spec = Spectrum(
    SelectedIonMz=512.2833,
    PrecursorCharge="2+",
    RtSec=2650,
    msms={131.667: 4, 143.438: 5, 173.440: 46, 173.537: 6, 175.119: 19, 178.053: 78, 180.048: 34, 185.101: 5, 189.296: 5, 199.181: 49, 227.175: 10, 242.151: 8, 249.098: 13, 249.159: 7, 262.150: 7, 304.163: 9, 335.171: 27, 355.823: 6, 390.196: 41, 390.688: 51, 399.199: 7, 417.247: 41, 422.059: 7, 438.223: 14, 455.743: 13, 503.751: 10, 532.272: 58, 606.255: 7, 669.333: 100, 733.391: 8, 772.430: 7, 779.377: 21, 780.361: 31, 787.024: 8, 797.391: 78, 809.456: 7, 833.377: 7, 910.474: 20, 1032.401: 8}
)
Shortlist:
- LLQHDLER: 0.99
Modified residues: none | Elemental formula: C44H74N14O14 | Theoretical neutral mass: 1022.5509 Da | Share of listed intensity explained: 66% | Cleavages seen: 7 of 7 | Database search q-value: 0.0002 | From protein: Leucine-rich repeat-containing protein 49 (Lrrc49, Q91YK0) | Protein's organism: Mus musculus | Measured neutral mass: 1022.552 Da | Residues whose order the peaks leave open: none
Identified fragments:
175.119,y1
199.181,a2
227.175,b2
242.151,int LQ
304.163,y2
335.171,y5²⁺
390.196,y6-H2O²⁺
390.688,y6-NH3²⁺
399.199,y6²⁺
417.247,y3
455.743,y7²⁺
532.272,y4
669.333,y5
779.377,y6-H2O
780.361,y6-NH3
797.391,y6
910.474,y7

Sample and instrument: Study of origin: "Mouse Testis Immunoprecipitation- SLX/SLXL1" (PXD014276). Sample species: Mus musculus. Sample details: material: testis lysate; treatment: SLX/SLXL1 antibody immunoprecipitation. Proteolysis: trypsin. The fragments were produced by HCD.